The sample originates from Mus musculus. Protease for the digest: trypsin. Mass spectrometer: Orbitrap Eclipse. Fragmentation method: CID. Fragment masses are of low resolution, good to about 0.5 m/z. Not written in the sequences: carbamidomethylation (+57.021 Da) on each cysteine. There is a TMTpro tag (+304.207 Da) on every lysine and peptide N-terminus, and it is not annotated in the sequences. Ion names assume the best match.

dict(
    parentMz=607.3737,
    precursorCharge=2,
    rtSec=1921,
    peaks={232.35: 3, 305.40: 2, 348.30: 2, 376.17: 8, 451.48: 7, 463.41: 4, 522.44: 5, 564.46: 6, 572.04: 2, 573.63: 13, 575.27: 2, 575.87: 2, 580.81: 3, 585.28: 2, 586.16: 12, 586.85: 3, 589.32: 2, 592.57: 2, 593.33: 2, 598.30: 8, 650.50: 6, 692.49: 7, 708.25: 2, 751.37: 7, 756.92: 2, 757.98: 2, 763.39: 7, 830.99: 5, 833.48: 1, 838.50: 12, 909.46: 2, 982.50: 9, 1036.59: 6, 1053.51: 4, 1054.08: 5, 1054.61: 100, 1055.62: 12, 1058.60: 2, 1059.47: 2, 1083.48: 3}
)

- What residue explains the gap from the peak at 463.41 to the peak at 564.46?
  Here the gap is 101.05, a match for threonine (T) with its residue mass of 101.05.

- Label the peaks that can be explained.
  a1 348.30, b1 or y5++ 376.17, y1 451.48, b2 463.41, y2 522.44, b3 564.46, y3 593.33, y4 650.50, b5 692.49, y5 751.37, b6 763.39, y6 838.50

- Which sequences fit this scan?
  ASTGAAK (0.99)

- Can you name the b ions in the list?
  b2, b3, b5 and b6.

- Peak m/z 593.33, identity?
  The signal at m/z 593.33 is annotated y3: the last 3 residues (AAK), charge 1+.

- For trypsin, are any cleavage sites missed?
  The peptide contains none.